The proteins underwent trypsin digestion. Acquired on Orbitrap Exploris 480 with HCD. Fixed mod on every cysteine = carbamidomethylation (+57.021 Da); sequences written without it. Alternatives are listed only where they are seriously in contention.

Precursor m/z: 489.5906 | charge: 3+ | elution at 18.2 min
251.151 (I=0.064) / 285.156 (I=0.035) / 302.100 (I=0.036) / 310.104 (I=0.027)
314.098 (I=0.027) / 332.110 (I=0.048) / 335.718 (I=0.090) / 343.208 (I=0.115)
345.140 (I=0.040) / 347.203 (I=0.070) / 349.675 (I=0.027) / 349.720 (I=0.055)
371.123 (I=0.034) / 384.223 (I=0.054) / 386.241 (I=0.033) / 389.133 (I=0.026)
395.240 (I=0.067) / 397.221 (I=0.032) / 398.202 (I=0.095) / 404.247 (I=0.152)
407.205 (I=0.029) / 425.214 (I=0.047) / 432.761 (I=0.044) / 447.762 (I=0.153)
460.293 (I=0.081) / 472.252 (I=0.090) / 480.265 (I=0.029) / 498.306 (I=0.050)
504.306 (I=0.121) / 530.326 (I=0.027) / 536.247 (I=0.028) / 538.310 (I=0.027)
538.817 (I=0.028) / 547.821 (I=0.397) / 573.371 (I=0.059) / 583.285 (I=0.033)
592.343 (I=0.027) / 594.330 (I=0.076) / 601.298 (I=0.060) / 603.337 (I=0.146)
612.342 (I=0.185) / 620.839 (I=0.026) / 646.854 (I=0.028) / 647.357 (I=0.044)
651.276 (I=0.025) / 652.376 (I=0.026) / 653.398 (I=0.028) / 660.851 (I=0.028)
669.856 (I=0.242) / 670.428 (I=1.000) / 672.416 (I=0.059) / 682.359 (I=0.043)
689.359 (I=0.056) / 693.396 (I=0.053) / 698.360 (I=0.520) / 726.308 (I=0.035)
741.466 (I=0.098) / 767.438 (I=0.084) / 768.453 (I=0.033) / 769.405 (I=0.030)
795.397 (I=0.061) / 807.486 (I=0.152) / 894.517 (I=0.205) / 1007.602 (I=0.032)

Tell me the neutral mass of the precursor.
Applying (m/z − 1.00728) × 3 yields 1465.750 Da.

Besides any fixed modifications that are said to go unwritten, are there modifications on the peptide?
Negative.

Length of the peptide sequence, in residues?
The peptide is 14 residues long.

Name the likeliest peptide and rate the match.
AGDESLSHPLLTAR (99%)

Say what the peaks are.
302.100 -> int GDE; 314.098 -> int DES-H2O; 332.110 -> int DES; 335.718 -> y(6)++; 347.203 -> y(3)+; 389.133 -> int GDES; 395.240 -> y(7)-H2O++; 404.247 -> y(7)++; 425.214 -> int SLSH; 447.762 -> y(8)++; 460.293 -> y(4)+; 504.306 -> y(9)++; 538.817 -> y(10)-H2O++; 547.821 -> y(10)++; 573.371 -> y(5)+; 603.337 -> y(11)-H2O++; 612.342 -> y(11)++; 653.398 -> y(6)-NH3+; 660.851 -> y(12)-H2O++; 669.856 -> y(12)++; 670.428 -> y(6)+; 689.359 -> y(13)-H2O++; 698.360 -> y(13)++; 807.486 -> y(7)+; 894.517 -> y(8)+; 1007.602 -> y(9)+

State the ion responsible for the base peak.
The ion at m/z 670.428 is y(6)+, corresponding to the last 6 residues (PLLTAR), charge 1+.